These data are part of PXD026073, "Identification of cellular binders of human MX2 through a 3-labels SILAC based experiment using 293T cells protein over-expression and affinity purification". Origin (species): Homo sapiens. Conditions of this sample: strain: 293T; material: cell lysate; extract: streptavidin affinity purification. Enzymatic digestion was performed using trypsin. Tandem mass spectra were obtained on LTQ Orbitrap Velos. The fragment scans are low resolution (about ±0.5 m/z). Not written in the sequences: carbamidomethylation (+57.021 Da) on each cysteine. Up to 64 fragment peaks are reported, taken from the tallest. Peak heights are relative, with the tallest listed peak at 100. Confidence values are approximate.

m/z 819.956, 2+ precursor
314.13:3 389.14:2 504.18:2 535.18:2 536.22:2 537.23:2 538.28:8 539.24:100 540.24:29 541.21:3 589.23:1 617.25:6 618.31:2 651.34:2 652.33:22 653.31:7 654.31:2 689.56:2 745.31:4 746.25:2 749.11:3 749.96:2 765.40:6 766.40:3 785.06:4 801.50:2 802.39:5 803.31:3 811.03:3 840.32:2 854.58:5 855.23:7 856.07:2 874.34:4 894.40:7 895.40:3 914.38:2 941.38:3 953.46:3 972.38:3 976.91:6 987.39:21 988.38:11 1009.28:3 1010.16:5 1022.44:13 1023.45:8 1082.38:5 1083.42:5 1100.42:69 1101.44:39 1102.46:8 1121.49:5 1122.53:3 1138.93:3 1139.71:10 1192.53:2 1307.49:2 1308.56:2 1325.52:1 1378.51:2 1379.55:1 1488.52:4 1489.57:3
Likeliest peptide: LFADAVQELLPQYK[Label:2H(4)] 99%
Mods: a SILAC label on K14
Formula: C77H115[2H]4N17O22
Share of listed intensity explained: 73%
Source protein: DNA replication licensing factor MCM7 (MCM7, P33993)
Residues: 76-89
Neutral mass: 1637.897 Da
Peaks accounted for: y4 539.24, y4 iso1 540.24, b6 617.25, b6 iso1 618.31, y5 652.33, y5 iso1 653.31, b7 745.31, b7 iso1 746.25, y6 765.40, y6 iso1 766.40, precursor-H2O^2 811.03, b8 874.34, y7 894.40, y7 iso1 895.40, b9 987.39, b9 iso1 988.38, y8 1022.44, y8 iso1 1023.45, b10 1100.42, b10 iso1 1101.44, y9 1121.49, y9 iso1 1122.53, b12 1325.52